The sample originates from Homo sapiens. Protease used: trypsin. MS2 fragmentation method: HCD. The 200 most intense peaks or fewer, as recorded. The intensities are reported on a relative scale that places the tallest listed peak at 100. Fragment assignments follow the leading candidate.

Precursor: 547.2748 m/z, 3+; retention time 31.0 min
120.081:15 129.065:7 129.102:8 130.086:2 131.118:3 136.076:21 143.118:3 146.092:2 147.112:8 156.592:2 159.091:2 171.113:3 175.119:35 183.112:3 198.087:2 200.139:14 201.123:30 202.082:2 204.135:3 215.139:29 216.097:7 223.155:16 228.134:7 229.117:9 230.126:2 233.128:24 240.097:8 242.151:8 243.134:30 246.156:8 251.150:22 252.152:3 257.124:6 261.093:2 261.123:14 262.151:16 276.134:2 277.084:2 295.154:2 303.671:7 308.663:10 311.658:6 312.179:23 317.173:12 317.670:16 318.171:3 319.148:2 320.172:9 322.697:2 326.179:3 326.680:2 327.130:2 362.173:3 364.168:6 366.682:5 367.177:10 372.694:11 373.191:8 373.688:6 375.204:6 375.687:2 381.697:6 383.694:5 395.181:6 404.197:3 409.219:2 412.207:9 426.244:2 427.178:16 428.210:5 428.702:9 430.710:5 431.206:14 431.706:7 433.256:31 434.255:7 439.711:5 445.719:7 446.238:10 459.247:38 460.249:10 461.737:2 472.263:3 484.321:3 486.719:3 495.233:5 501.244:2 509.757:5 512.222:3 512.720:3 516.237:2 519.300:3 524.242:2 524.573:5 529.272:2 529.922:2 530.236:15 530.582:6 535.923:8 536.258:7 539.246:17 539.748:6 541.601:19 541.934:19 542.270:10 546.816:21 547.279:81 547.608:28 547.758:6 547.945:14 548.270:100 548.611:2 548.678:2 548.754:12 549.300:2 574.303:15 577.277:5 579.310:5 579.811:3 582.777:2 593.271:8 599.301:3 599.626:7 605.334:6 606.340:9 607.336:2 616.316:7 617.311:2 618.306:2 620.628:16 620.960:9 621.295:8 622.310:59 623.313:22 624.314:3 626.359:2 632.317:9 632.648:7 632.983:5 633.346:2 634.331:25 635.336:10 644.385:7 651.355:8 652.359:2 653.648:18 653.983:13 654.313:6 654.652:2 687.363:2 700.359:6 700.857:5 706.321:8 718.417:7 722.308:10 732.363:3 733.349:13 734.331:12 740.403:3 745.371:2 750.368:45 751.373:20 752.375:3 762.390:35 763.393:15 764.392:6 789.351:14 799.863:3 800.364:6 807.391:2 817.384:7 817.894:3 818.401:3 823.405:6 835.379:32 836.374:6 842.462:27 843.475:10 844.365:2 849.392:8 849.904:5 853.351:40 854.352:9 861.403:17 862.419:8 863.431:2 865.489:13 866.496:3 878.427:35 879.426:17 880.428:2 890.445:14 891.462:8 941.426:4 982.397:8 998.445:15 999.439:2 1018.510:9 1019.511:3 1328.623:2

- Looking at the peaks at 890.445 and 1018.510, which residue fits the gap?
  Delta = 128.065; match: glutamine (Q) (residue mass 128.059).

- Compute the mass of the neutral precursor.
  With 1.00728 as the proton mass, (m/z − 1.00728) × 3 = 1638.803 Da.

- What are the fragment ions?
  120.081 F immonium, 136.076 Y immonium, 156.592 y2²⁺, 175.119 y1, 198.087 internal SQ-H2O, 200.139 internal LN-CO, 202.082 internal NS, 216.097 internal SQ, 228.134 internal LN, 230.126 y3²⁺, 257.124 internal QQ, 295.154 y2-NH3, 308.663 b5-H2O²⁺, 311.658 y4²⁺, 312.179 y2, 317.670 b5²⁺, 318.171 b5²⁺+i, 320.172 b2, 367.177 y5-NH3²⁺, 372.694 b6-H2O²⁺, 375.687 y5²⁺, 381.697 b6²⁺, 431.206 y6-NH3²⁺, 431.706 y6-NH3²⁺+i, 433.256 b3, 434.255 b3+i, 459.247 y3, 460.249 y3+i, 495.233 y7-NH3²⁺, 501.244 b8-NH3²⁺, 509.757 b8²⁺, 541.601 precursor-NH3³⁺, 541.934 precursor-NH3³⁺+i, 542.270 precursor-NH3³⁺+2i, 582.777 b9-NH3²⁺, 606.340 a5, 616.316 b5-H2O, 617.311 b5-NH3, 622.310 y4, 623.313 y4+i, 624.314 y4+2i, 634.331 b5, 635.336 b5+i, 733.349 b11²⁺, 745.371 b6-NH3, 750.368 y5, 751.373 y5+i, 752.375 y5+2i, 762.390 b6, 763.393 b6+i, 764.392 b6+2i, 861.403 y6-NH3, 878.427 y6, 879.426 y6+i, 880.428 y6+2i, 890.445 b7, 1018.510 b8, 1019.511 b8+i

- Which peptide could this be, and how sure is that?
  1) RYLNSQQQYFHR: secure